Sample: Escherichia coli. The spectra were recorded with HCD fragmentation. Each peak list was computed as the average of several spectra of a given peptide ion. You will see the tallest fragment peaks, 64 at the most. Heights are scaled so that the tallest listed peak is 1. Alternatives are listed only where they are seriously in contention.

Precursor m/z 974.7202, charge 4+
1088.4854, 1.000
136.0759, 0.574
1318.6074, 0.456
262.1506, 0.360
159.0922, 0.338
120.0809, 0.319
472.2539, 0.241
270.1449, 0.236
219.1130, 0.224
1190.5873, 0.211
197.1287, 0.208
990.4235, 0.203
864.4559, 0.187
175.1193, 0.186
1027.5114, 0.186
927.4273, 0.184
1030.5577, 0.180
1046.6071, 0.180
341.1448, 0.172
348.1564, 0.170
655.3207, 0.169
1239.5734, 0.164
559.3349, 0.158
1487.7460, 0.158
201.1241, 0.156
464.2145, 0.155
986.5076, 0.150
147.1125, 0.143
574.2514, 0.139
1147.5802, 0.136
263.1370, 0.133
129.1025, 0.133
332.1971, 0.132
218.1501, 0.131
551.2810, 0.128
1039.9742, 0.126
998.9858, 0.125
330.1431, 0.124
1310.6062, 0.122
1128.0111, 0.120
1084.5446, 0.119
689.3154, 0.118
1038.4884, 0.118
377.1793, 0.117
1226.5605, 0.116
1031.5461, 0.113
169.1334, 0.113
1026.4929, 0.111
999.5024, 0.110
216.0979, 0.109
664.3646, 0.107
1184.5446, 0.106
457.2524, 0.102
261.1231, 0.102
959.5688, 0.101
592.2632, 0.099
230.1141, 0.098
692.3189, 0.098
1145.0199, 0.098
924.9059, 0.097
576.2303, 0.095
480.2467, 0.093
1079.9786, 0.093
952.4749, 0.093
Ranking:
1) ELEGYLLTLDIPSYLPVMTYC[Carbamidomethyl]DNQALREEMYR [fairly high, 90%]
Calculated monoisotopic mass: 3894.8518 Da; Explained intensity: 33%; Backbone bonds with an ion: 10 of 31; From protein: Oligopeptidase A (prlC, P27298); Protein's organism: Escherichia coli
What each peak is: {"136.0759": "Y immonium", "175.1193": "y1", "330.1431": "int(PSY-18)", "348.1564": "int(PSY)", "574.2514": "b5-18", "592.2632": "b5", "655.3207": "y10^2+", "924.9059": "y14^2+", "990.4235": "y15^2+", "1079.9786": "y17-17^2+", "1088.4854": "y17^2+", "1145.0199": "y18^2+", "1147.5802": "b10", "1226.5605": "y19^2+", "1318.6074": "y21^2+"}